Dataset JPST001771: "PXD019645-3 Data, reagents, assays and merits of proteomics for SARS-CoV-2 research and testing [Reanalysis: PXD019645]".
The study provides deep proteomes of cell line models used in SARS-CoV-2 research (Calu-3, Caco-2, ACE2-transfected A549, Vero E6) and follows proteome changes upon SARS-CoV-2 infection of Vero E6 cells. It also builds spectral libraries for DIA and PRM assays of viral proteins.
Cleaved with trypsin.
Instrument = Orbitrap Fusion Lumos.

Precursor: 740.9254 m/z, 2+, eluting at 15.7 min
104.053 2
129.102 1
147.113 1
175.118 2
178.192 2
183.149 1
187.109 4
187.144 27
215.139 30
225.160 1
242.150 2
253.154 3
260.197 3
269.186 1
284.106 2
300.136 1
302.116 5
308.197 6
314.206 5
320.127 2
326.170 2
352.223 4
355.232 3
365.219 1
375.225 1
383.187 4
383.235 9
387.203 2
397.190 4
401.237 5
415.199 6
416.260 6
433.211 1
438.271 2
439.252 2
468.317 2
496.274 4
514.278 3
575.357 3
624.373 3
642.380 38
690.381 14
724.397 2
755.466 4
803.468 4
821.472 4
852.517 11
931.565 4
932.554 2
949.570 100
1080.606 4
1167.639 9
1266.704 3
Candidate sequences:
1. TLVSMPPLPGLDLK (confidence 0.99)
Mods: none
Precursor error: -0.6 ppm
Intensity explained: 76%
Cleavages seen: 10 of 13
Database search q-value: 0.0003
Order not fixed by the main ion series: T1-L2, P9-L11
Matched peaks: 949.570 [y9] | 642.380 [y6] | 215.139 [b2] | 187.144 [a2] | 852.517 [y8] | 1167.639 [y11] | 415.199 [internal VSMP] | 308.197 [internal PPL] | 401.237 [b4] | 314.206 [b3] | 496.274 [internal PGLDL] | 1080.606 [y10] | 187.109 [internal VS] | 755.466 [y7] | 931.565 [y9-H2O] | 1266.704 [y12] | 575.357 [internal PPLPGL] | 260.197 [y2] | 624.373 [y6-H2O] | 104.053 [imm M] | 932.554 [y9-NH3] | 375.225 [y3] | 365.219 [internal PLPG] | 147.113 [y1] | 129.102 [y1-H2O]